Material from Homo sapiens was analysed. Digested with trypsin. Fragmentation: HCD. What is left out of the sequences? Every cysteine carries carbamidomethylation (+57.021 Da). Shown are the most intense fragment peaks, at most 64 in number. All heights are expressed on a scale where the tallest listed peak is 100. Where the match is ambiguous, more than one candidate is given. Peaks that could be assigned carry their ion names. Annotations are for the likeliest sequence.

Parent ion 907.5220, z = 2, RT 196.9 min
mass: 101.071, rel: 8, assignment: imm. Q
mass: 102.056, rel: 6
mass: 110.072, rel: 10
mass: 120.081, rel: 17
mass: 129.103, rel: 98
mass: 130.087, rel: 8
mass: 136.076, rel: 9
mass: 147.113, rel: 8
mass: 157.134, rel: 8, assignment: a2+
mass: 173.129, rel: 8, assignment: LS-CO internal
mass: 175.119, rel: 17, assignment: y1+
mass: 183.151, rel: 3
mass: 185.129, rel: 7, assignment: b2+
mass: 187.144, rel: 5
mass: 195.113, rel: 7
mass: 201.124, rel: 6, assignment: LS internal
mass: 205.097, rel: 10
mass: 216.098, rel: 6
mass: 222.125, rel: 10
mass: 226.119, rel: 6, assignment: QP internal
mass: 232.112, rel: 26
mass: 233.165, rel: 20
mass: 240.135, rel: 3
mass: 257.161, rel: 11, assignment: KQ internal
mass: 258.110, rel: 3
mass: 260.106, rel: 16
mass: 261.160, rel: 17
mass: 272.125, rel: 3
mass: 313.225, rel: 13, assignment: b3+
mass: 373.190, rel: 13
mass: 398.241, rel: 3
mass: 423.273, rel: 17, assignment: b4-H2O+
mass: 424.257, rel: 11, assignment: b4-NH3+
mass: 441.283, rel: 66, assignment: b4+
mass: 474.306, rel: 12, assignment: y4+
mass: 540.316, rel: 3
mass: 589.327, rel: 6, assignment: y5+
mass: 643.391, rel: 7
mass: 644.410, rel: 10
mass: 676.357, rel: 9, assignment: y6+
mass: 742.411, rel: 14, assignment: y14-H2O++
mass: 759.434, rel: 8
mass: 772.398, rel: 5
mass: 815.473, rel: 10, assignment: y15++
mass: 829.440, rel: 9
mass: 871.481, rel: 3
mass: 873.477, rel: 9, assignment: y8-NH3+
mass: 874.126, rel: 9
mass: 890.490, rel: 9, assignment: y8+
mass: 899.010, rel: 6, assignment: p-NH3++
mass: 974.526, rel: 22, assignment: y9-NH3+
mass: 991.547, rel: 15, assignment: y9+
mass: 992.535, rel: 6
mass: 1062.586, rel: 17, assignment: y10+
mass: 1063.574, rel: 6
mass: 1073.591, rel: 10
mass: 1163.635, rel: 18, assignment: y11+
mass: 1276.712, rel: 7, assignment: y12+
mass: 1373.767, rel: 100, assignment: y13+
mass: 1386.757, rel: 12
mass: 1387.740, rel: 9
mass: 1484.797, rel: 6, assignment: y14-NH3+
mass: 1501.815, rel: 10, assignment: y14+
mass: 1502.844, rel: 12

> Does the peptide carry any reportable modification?
Negative.

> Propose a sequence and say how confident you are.
1. ALKQPLTATTLSDVLSR: near certain, 99%